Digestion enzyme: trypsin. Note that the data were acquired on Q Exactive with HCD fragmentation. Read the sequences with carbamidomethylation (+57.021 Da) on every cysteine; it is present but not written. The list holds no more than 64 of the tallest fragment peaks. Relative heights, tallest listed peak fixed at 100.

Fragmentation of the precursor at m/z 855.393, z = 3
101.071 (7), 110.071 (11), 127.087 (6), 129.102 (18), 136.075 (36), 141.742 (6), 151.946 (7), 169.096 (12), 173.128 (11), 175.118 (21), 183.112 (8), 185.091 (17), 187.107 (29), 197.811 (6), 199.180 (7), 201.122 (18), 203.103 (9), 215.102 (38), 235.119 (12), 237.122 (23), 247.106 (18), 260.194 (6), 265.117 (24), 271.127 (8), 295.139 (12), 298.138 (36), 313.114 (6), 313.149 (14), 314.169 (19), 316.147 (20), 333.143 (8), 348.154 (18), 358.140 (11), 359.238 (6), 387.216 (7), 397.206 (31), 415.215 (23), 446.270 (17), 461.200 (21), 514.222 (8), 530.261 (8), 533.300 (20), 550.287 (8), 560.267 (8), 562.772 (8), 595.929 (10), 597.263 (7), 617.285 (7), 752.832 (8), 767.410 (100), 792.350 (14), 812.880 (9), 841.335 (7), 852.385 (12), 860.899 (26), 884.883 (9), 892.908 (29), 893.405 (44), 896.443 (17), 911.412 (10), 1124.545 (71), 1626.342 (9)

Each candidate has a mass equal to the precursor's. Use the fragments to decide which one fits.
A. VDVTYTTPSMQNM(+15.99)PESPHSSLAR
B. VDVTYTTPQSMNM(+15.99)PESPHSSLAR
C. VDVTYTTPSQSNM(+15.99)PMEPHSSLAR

Option C, VDVTYTTPSQSNM(+15.99)PMEPHSSLAR. How many b and y ions does each candidate match? 9 for A, 9 for B and 12 for C.

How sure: firm
Peak annotations: 175.118 is y1 +R, 359.238 is y3 +LA, 446.270 is y4 +S, 533.300 is y5 +S, 767.410 is y7 +PH, 896.443 is y8 +E, 1124.545 is y10 +PM, 562.772 is y10^2, 892.908 is y16^2, 215.102 is b2 +VD, 314.169 is b3 +V, 415.215 is b4 +T, 792.350 is y14-NH3^2, 860.899 is y16-CH4SO^2, 397.206 is b4-H2O, 560.267 is b5-H2O, 187.107 is a2, 173.128 is VT-CO internal, 183.112 is VT-H2O internal, 185.091 is PS internal, 201.122 is VT internal, 203.103 is TT internal, 235.119 is PH internal, 237.122 is TY-CO internal, 247.106 is TY-H2O internal, 265.117 is TY internal, 295.139 is PSQ-H2O internal, 298.138 is DVT-H2O internal, 313.149 is PSQ internal, 316.147 is DVT internal, 358.140 is PME internal, 514.222 is PSQSN internal, 101.071 is imm(Q), 110.071 is imm(H), 136.075 is imm(Y), 893.405 is y16^2+i